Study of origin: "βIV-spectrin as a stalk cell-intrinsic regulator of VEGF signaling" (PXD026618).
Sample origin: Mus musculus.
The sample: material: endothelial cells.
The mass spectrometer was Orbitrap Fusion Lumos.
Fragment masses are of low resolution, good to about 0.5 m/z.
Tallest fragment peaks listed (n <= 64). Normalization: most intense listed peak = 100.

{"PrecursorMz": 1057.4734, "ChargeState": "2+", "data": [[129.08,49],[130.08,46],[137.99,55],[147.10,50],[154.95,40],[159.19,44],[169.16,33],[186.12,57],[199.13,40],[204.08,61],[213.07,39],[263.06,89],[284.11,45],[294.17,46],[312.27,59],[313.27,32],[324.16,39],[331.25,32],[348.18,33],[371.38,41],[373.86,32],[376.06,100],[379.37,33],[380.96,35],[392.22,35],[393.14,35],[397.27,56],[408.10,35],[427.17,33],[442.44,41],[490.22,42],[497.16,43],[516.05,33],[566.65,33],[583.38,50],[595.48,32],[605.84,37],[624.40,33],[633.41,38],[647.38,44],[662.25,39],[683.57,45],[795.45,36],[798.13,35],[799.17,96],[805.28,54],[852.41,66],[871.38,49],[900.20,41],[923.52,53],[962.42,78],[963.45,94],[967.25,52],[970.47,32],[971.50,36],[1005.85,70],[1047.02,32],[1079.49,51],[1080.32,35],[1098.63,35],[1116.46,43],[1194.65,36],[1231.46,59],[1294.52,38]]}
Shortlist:
#1 M[+15.9949]DINAPDM[+15.9949]DVQGPDWHLK | 0.99
Mods: oxidation on M1 and oxidation on M8 | Molecular formula: C90H136N24O31S2 | Calculated mass: 2112.9245 Da | Intensity explained: 26% | Backbone bonds with an ion: 10 of 17 | Observed mass: 2112.932 Da | Order not fixed by the main ion series: M1-D2, A5-M8, V10-Q11, P13-D14, H16-L17
Ions assigned: 129.08 -> y_1-H2O, 147.10 -> y_1, 159.19 -> imm W, 263.06 -> b_2, 348.18 -> a_3, 376.06 -> b_3, 397.27 -> y_3, 490.22 -> b_4, 583.38 -> y_4, 795.45 -> y_6, 852.41 -> y_7, 1079.49 -> y_9, 1080.32 -> y_9 13C, 1116.46 -> b_10-H2O, 1194.65 -> y_10